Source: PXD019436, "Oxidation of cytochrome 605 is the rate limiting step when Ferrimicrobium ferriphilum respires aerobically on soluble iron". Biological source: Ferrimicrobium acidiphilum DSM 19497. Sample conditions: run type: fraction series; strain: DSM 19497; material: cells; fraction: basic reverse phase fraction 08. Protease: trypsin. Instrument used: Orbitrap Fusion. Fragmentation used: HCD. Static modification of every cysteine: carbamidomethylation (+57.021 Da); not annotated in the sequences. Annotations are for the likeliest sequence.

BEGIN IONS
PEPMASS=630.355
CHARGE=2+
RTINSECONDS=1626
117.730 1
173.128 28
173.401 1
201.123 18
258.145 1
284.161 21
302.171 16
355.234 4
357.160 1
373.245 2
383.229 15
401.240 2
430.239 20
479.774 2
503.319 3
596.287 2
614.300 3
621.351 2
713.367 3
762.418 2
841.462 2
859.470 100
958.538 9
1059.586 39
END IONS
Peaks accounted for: a2 = 173.128, b2 = 201.123, internal GTV = 258.145, b3-H2O = 284.161, b3 = 302.171, internal PMQ = 357.160, a4 = 373.245, b4-H2O = 383.229, b4 = 401.240, y8 2+ = 430.239, y9 2+ = 479.774, y5 = 503.319, internal PMQGTV = 614.300, p-H2O 2+ = 621.351, y7 = 762.418, y8-H2O = 841.462, y8 = 859.470, y9 = 958.538, y10 = 1059.586
Call: TVTVPMQGTVVK
Posterior probability: 90%
Backbone bonds with an ion: 5 of 11
Protein: biotin carboxylase (accA1, A0A0D8FYI1)
Residues: 522-533
Organism: Ferrimicrobium acidiphilum
Observed mass: 1258.695 Da
Peptide ends: one end was not made by the enzyme
Residues whose order the peaks leave open: T1-V2, M6-Q7, G8-K12